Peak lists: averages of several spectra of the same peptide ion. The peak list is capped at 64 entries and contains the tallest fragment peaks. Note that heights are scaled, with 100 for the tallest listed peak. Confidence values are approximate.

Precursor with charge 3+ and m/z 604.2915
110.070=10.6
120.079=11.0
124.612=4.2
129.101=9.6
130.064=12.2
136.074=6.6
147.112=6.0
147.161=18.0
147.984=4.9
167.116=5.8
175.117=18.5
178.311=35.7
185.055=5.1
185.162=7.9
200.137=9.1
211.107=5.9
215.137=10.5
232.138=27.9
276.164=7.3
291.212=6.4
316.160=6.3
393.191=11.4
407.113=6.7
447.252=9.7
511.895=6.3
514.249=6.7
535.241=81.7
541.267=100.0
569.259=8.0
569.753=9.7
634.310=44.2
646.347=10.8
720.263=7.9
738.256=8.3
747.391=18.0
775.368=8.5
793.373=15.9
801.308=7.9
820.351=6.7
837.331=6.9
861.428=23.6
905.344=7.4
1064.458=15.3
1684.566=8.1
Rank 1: SSSQGM[Oxidation]GSVLNLVSTDGR (prob. 99%)
Modifications: oxidation on M6; Molecular formula: C71H123N23O30S; Share of listed intensity explained: 38%; Backbone bonds with an ion: 9 of 17
Annotation:
- 535.241: y5
- 634.310: y6
- 232.138: y2
- 861.428: y8
- 175.117: y1
- 747.391: y7
- 1064.458: b11
- 775.368: y15 2+
- 738.256: b8
- 837.331: b9

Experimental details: organism=Escherichia coli. The fragmentation method was HCD.